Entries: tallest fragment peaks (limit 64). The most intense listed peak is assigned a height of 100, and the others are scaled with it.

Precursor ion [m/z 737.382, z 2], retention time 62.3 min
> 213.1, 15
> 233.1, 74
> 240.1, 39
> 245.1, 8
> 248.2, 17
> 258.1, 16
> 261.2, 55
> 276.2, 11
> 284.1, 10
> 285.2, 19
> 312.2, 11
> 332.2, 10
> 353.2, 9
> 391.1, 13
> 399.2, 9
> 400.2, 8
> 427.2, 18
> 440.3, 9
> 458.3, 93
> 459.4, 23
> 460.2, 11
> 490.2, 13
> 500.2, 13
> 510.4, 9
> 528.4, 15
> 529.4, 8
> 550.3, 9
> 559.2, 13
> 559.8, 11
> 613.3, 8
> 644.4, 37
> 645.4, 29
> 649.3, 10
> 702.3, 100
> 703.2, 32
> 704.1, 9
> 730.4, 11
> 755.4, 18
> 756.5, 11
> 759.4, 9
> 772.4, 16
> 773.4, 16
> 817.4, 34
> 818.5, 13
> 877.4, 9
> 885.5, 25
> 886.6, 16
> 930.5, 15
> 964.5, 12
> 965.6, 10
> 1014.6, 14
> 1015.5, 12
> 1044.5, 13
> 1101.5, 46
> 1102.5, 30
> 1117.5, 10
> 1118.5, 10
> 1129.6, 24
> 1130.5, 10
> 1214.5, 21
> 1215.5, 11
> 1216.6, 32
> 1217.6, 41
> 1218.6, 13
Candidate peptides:
1. ASVSDEIQWPLTK, 0.99
Modifications: none
Elemental formula: C66H104N16O22
Share of listed intensity explained: 42%
Neutral mass: 1472.749 Da
Peptide ends: one end was not made by the enzyme
Assignments:
> 213.1, 15 <unknown>
> 233.1, 74 <unknown>
> 240.1, 39 <b3-H2O>
> 245.1, 8 <unknown>
> 248.2, 17 <y2>
> 258.1, 16 <b3>
> 261.2, 55 <unknown>
> 276.2, 11 <unknown>
> 284.1, 10 <unknown>
> 285.2, 19 <unknown>
> 312.2, 11 <unknown>
> 332.2, 10 <unknown>
> 353.2, 9 <unknown>
> 391.1, 13 <unknown>
> 399.2, 9 <unknown>
> 400.2, 8 <unknown>
> 427.2, 18 <unknown>
> 440.3, 9 <y4-H2O>
> 458.3, 93 <y4>
> 459.4, 23 <y4 13C>
> 460.2, 11 <b5>
> 490.2, 13 <unknown>
> 500.2, 13 <unknown>
> 510.4, 9 <unknown>
> 528.4, 15 <unknown>
> 529.4, 8 <unknown>
> 550.3, 9 <unknown>
> 559.2, 13 <unknown>
> 559.8, 11 <unknown>
> 613.3, 8 <unknown>
> 644.4, 37 <y5>
> 645.4, 29 <unknown>
> 649.3, 10 <unknown>
> 702.3, 100 <b7>
> 703.2, 32 <b7 13C>
> 704.1, 9 <unknown>
> 730.4, 11 <unknown>
> 755.4, 18 <y6-NH3>
> 756.5, 11 <y6-NH3 13C>
> 759.4, 9 <unknown>
> 772.4, 16 <y6>
> 773.4, 16 <unknown>
> 817.4, 34 <unknown>
> 818.5, 13 <unknown>
> 877.4, 9 <unknown>
> 885.5, 25 <y7>
> 886.6, 16 <y7 13C>
> 930.5, 15 <unknown>
> 964.5, 12 <unknown>
> 965.6, 10 <unknown>
> 1014.6, 14 <y8>
> 1015.5, 12 <unknown>
> 1044.5, 13 <unknown>
> 1101.5, 46 <unknown>
> 1102.5, 30 <unknown>
> 1117.5, 10 <unknown>
> 1118.5, 10 <unknown>
> 1129.6, 24 <y9>
> 1130.5, 10 <y9 13C>
> 1214.5, 21 <unknown>
> 1215.5, 11 <unknown>
> 1216.6, 32 <y10>
> 1217.6, 41 <unknown>
> 1218.6, 13 <unknown>

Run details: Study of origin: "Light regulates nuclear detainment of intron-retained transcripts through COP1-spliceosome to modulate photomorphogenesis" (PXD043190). Organism: Arabidopsis thaliana. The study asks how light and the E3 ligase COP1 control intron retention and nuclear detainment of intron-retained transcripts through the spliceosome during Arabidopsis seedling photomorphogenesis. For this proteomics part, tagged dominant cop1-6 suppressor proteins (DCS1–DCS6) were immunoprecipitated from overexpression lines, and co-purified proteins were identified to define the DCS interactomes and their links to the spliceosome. Experimental condition: genotype: DCS6 overexpression (YFP tag); treatment: immunoprecipitation bait DCS6 (YFP tag). Enzymatic digestion was performed using trypsin. Measured on Orbitrap Fusion (HCD). Fragment masses are of low resolution, good to about 0.5 m/z.